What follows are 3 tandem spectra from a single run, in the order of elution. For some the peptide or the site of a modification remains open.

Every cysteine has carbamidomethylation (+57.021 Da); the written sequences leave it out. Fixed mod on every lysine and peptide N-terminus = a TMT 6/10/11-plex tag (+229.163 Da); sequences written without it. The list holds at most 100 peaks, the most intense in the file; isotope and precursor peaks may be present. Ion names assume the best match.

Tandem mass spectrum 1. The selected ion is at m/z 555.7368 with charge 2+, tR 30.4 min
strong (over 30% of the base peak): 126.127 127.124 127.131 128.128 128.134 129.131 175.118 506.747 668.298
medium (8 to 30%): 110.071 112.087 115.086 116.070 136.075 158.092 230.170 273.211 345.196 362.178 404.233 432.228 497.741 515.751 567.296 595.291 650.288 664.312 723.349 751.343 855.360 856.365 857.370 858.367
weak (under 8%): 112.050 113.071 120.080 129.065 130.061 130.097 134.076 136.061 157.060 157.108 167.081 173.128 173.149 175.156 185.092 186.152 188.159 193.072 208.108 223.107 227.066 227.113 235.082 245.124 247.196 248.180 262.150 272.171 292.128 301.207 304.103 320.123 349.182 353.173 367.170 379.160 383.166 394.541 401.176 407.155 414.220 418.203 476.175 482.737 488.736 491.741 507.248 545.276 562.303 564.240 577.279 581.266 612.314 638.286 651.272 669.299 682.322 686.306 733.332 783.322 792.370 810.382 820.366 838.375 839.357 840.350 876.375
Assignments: 112.087: imm R-17, 126.127: reporter ion, 127.124: reporter ion, 127.131: reporter ion, 128.128: reporter ion, 128.134: reporter ion, 129.131: reporter ion, 136.075: imm Y, 157.108: y1-18, 158.092: y1-17, 175.118: y1, 230.170: intact tag, 245.124: y2-17, 262.150: y2, 345.196: b1, 349.182: y3, 404.233: a2, 414.220: b2-18, 418.203: y4-98, 432.228: b2, 506.747: precursor-98^2, 507.248: precursor-98^2 M+1, 567.296: a3, 577.279: b3-18, 581.266: y5-98, 595.291: b3, 664.312: b4-98, 668.298: y6-98, 669.299: y6-98 M+1, 751.343: b5-98, 838.375: b6-98
Sequence: DSYS[+79.9663]SSR (0.70) / DSYSS[+79.9663]SR (0.25)
The peaks do not settle the modification site.

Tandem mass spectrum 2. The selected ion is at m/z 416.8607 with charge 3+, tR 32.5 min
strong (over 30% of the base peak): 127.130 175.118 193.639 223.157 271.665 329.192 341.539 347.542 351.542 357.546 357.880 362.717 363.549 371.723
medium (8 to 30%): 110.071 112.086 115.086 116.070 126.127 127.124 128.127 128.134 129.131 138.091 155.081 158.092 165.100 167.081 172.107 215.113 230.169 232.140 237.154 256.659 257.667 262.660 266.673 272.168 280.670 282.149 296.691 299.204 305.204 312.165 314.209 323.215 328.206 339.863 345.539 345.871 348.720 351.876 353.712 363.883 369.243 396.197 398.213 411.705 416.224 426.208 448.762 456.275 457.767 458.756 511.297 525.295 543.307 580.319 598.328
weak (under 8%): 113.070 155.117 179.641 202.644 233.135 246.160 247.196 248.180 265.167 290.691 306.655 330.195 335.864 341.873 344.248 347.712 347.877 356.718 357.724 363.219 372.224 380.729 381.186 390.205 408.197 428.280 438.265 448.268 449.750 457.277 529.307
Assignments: 112.086: imm R-17, 126.127: reporter ion, 127.124: reporter ion, 127.130: reporter ion, 128.127: reporter ion, 128.134: reporter ion, 129.131: reporter ion, 158.092: y1-17, 165.100: y3^2, 175.118: y1, 193.639: b1^2, 215.113: y2-17, 230.169: intact tag, 232.140: y2, 237.154: b2^2, 271.665: b3-98^2, 272.168: b3-98^2 M+1, 312.165: y3-17, 328.206: b4-98^2, 329.192: y3, 330.195: y3 M+1, 398.213: y4-98, 411.705: b5-98^2, 456.275: b2-17, 511.297: y5-98
Sequence: RSS[+79.9663]LS[+79.9663]PGR (0.98)
Source protein: Probable ATP-dependent RNA helicase DDX23 (DDX23, Q9BUQ8) | Residues: 105-112 | Organism: Homo sapiens

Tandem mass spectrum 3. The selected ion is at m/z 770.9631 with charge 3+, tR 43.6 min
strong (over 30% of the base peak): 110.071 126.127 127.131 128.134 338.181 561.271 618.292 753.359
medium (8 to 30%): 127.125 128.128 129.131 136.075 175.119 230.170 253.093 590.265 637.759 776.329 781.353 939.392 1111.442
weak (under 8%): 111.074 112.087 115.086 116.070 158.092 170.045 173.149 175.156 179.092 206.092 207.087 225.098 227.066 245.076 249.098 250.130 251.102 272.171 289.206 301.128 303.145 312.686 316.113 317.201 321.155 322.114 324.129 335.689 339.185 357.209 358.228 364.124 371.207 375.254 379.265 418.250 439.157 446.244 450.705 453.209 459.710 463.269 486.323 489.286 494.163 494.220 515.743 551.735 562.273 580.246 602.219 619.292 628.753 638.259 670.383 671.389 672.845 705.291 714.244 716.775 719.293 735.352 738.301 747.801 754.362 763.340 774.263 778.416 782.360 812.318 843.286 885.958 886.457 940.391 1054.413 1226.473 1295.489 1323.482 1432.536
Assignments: 110.071: imm H, 111.074: imm H M+1, 112.087: imm R-17, 126.127: reporter ion, 127.125: reporter ion, 127.131: reporter ion, 128.128: reporter ion, 128.134: reporter ion, 129.131: reporter ion, 136.075: imm Y, 158.092: y1-17, 175.119: y1, 225.098: int HD-28, 227.066: int ED-18, 230.170: intact tag, 245.076: int ED, 253.093: int HD, 289.206: a1, 301.128: int YH, 317.201: b1, 321.155: y2-17, 324.129: int GEH, 338.181: y2, 339.185: y2 M+1, 418.250: a2, 439.157: int GEHD, 446.244: b2, 450.705: b6-18^2, 453.209: y3, 459.710: b6^2, 494.220: b7-98^2, 551.735: b8-98^2, 561.271: b3, 562.273: b3 M+1, 580.246: b9-98^2, 590.265: y4, 618.292: b4, 619.292: b4 M+1, 637.759: b10-98^2, 638.259: b10-98^2 M+1, 716.775: y12-98^2, 719.293: b11-98^2, 738.301: precursor-98^3, 747.801: b12-98^2, 753.359: a5, 754.362: a5 M+1, 763.340: b5-18, 776.329: y6, 781.353: b5, 782.360: b5 M+1, 812.318: b13-98^2, 939.392: y7, 940.391: y7 M+1, 1054.413: y8, 1111.442: y9, 1226.473: y10, 1295.489: y11-98, 1432.536: y12-98
Sequence: SEDGYHS[+79.9663]DGDYGEHDYR (0.99)
Source protein: RNA-binding protein 5 (RBM5, P52756) | Residues: 72-88 | Organism: Homo sapiens

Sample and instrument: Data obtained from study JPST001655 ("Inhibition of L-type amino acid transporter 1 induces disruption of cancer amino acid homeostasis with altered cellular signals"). organism=Homo sapiens. Conditions of this sample: material: biliary tract cancer cells; strain: KKU-100; time: 15 min; extract: Fe(III)-IMAC phosphopeptide enrichment. Enzyme used for proteolysis: trypsin. Measurements were performed with Q Exactive as the instrument.